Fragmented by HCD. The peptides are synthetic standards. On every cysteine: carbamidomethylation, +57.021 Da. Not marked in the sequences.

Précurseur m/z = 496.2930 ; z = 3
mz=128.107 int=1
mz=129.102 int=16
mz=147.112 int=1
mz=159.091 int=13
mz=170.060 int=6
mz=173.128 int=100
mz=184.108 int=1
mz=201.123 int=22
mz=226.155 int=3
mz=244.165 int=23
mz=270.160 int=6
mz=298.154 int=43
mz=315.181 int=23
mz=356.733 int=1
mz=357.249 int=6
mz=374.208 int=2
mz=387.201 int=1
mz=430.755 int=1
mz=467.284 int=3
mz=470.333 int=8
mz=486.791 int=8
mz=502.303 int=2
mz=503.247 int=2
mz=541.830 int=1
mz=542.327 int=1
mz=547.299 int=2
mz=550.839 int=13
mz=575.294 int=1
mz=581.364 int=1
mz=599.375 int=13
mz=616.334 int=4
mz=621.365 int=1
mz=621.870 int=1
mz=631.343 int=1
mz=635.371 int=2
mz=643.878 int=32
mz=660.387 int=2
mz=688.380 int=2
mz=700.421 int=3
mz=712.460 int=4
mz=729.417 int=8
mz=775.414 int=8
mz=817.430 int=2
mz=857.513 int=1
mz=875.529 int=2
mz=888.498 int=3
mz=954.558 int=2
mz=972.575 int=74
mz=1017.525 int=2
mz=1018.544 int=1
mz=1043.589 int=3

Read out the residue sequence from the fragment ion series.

A precursor at m/z 496.2930 with charge 3+ means a neutral mass of 1485.857 Da.

y-ion series, C-terminus onward, starting at 19.018 (water plus a proton):
y1 147.112: +128.094 = K
y2 244.165: +97.053 = P
y3 357.249: +113.084 = L/I
y4 470.333: +113.084 = L/I
y5 599.375: +129.042 = E
y6 712.460: +113.085 = L/I
y7 875.529: +163.069 = Y
y8 972.575: +97.046 = P
Last y ion to MH+: 514.29 = a gap, left open

b-ion ladder, read starting at the N-terminus, from a single proton (1.007):
b2 201.123: +200.116 = possibly L/I + S, or T + V
b3 387.201: +186.078 = W
b(n) 775.414: +388.213 = a gap, left open
b(n) 888.498: +113.084 = L/I

b 387.201 plus y 972.575 differs from the neutral mass plus two protons by 128.10 = K

Together the steps give [gap 200.116]WKPYLELLPK, with each open stretch written as its mass. I and L are not distinguished.

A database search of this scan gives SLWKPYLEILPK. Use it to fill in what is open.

200.116 Da is SL, whose residues add up to 200.116.
Whole peptide: calculated 1485.860 Da, measured 1485.857.

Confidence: 0.99
Assigned peaks:
- y(1), 147.112
- y(2), 244.165
- y(3), 357.249
- y(4), 470.333
- y(5), 599.375
- y(6), 712.460
- y(6)^2, 356.733
- y(7), 875.529
- y(8), 972.575
- y(8)^2, 486.791
- y(9)^2, 550.839
- y(10)^2, 643.878
- y(11)^2, 700.421
- y(11)^3, 467.284
- b(2), 201.123
- b(3), 387.201
- b(6), 775.414
- b(7), 888.498
- y(1)-18, 129.102
- y(2)-18, 226.155
- y(5)-18, 581.364
- y(7)-18, 857.513
- y(8)-18, 954.558
- y(9)-18^2, 541.830
- y(9)-17^2, 542.327
- a(2), 173.128
- int WK, 315.181
- int PYL, 374.208
- int KPYL, 502.303
- int PYLE, 503.247
- int WKPY, 575.294
- int PYLEI, 616.334
- int PYLEIL, 729.417
- immonium W, 159.091